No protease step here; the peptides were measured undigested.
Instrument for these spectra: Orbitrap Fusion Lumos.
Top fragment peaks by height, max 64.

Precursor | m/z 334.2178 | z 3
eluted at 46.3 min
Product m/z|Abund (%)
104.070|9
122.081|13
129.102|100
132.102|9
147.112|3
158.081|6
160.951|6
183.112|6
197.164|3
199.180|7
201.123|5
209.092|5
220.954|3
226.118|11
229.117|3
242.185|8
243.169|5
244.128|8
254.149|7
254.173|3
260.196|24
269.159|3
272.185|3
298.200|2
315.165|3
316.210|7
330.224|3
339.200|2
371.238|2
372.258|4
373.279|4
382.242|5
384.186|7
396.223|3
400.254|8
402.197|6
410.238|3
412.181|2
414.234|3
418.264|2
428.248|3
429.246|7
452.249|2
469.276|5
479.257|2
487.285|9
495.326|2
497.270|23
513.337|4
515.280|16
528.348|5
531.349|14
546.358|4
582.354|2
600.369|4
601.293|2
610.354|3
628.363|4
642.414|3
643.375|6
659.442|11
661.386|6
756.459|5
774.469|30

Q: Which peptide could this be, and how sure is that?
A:
1) ILDKGTIKL	near certain

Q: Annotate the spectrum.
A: 132.102 is y1+, 260.196 is y2+, 373.279 is y3+, 531.349 is y5+, 659.442 is y6+, 330.224 is y6++, 774.469 is y7+, 628.363 is b6+, 242.185 is y2-H2O+, 243.169 is y2-NH3+, 513.337 is y5-H2O+, 642.414 is y6-NH3+, 756.459 is y7-H2O+, 610.354 is b6-H2O+, 199.180 is a2+, 600.369 is a6+, 400.254 is int KGTI, 402.197 is int DKGT, 414.234 is int LDKG

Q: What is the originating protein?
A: C3 and PZP-like alpha-2-macroglobulin domain-containing protein 8 (CPAMD8, Q8IZJ3, Homo sapiens), residues 80 to 88.